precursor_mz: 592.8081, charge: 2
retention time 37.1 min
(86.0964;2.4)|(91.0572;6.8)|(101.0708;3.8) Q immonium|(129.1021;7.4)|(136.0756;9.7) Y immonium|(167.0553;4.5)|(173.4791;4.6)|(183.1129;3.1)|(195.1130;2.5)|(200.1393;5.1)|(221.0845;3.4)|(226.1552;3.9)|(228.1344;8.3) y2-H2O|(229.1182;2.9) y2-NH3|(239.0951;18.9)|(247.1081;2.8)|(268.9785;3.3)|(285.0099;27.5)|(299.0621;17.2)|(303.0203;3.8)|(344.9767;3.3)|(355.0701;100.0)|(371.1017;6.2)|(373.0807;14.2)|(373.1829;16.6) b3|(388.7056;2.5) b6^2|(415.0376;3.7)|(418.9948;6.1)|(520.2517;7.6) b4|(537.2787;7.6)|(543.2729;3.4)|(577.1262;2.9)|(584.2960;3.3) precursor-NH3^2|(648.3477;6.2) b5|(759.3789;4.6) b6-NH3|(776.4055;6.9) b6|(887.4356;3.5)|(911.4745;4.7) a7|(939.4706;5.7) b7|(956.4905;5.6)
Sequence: RTDFKQYQV (99%)
PTMs: none
Molecular formula: C53H81N15O16
Explained intensity: 23%
Backbone bonds with an ion: 5 of 8
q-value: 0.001
Observed mass: 1183.602 Da
Order not fixed by the main ion series: R1-D3, Q8-V9

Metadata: The sample derives from Homo sapiens. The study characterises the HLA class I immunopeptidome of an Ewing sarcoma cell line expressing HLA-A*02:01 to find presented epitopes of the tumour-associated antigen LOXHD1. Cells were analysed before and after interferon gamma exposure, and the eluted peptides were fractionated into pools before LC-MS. The sample: run type: fraction series; strain: SK-N-MC expressing HLA-A*02:01; material: cells; health: Ewing sarcoma; treatment: interferon gamma; dose: 100 IU/mL; time: 24 h; extract: HLA class I peptides (bb7.2 immunoprecipitation); fraction: 4. There was no protease digestion in this experiment. The peptide ions were fragmented by HCD; the mass spectrometer was Orbitrap Fusion.